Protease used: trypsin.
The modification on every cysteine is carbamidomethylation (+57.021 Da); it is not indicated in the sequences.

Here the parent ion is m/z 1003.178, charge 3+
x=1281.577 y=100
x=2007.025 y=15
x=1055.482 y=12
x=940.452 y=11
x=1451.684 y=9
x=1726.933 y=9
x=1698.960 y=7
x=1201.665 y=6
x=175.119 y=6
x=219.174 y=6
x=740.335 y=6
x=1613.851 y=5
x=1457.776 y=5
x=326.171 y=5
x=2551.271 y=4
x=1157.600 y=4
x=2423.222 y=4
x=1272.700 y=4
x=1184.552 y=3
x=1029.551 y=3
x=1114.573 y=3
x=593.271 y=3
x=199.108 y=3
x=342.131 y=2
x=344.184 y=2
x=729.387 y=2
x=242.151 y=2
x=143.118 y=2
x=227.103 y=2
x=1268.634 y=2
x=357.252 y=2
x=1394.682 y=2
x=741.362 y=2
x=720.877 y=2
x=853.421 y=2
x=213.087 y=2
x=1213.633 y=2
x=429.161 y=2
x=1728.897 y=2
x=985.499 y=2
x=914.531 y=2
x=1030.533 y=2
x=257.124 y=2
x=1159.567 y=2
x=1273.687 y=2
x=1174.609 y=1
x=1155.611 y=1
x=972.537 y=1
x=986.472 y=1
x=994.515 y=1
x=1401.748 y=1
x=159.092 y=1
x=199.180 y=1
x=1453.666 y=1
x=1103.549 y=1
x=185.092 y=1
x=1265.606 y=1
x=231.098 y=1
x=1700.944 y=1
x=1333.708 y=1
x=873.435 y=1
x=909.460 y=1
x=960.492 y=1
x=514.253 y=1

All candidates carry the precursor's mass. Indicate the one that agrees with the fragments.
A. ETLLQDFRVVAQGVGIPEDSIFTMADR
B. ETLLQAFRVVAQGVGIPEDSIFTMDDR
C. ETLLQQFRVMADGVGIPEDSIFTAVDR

Answer A: ETLLQDFRVVAQGVGIPEDSIFTMADR.

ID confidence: near certain, 99%
Assignments:
| m/z | ion |
|---|---|
| 1281.577 | y11 |
| 1055.482 | y9 |
| 940.452 | y8 |
| 1451.684 | y13 |
| 1726.933 | b16 |
| 1698.960 | a16 |
| 1201.665 | b10 |
| 175.119 | y1 |
| 740.335 | y6 |
| 1613.851 | b15 |
| 1457.776 | b13 |
| 326.171 | b3-H2O |
| 2551.271 | y23 |
| 2423.222 | y22 |
| 1272.700 | b11 |
| 593.271 | y5 |
| 199.108 | internal PE-CO |
| 342.131 | internal PED |
| 344.184 | b3 |
| 729.387 | b13 2+ |
| 242.151 | internal LQ |
| 227.103 | internal PE |
| 1394.682 | y12 |
| 720.877 | b13-NH3 2+ |
| 853.421 | y7 |
| 213.087 | b2-H2O |
| 429.161 | internal PEDS |
| 985.499 | b8-H2O |
| 257.124 | internal AQG |
| 231.098 | b2 |